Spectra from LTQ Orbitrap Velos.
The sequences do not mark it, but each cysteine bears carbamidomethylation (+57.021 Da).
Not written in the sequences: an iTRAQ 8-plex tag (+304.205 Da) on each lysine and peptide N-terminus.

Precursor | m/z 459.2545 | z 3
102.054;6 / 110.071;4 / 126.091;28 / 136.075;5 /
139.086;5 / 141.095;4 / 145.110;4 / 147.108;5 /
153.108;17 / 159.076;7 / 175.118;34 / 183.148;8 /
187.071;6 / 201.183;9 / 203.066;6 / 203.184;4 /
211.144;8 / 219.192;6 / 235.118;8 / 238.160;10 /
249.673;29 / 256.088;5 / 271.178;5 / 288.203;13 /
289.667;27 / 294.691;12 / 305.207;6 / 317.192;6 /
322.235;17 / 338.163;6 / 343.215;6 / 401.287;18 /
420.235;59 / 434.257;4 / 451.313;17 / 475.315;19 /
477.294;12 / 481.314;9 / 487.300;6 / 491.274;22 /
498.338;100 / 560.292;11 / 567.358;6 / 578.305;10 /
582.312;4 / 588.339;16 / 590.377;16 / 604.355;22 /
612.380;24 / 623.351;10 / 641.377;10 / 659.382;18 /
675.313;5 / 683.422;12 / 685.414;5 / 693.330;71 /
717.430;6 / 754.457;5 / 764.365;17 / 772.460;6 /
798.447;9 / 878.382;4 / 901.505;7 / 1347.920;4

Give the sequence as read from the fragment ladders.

Precursor record: m/z 459.2545 | charge 3+ | neutral mass 1374.742 Da.

Here is the y series, read from the C-terminus and starting from water plus a proton (19.018):
y1 175.118: +156.100 = R
y2 288.203: +113.085 = L/I
y3 401.287: +113.084 = L/I
y4 498.338: +97.051 = P
y5 612.380: +114.042 = N
y6 683.422: +71.042 = A
y7 798.447: +115.025 = D
Remainder from the last y ion to MH+: 577.30 = maybe C(+57.02) + L/I, or S + W, after taking off the terminal +304.21; order not shown

Beginning at a proton (1.007), read the b ions from the N-terminus:
b1 420.235: +419.228 = D with the terminal +304.21
b2 491.274: +71.039 = A
b3 578.305: +87.031 = S
b4 693.330: +115.025 = D
b5 764.365: +71.035 = A

The peptide comes out as DASDANPLIR, calculated mass 1374.741 Da. The masses do not tell L from I, so that choice is not read from the ladders.

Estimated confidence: 99%
Assigned peaks:
* 498.34 = y4
* 693.33 = b4
* 420.24 = b1
* 175.12 = y1
* 249.67 = y4^2+
* 612.38 = y5
* 491.27 = b2
* 401.29 = y3
* 764.37 = b5
* 288.20 = y2
* 683.42 = y6
* 560.29 = b3-H2O
* 578.31 = b3
* 481.31 = y4-NH3
* 798.45 = y7
* 211.14 = PL internal
* 183.15 = PL-CO internal
* 159.08 = AS internal
* 305.21 = whole tag
* 203.07 = SD internal
* 187.07 = DA internal
* 675.31 = b4-H2O
* 271.18 = y2-NH3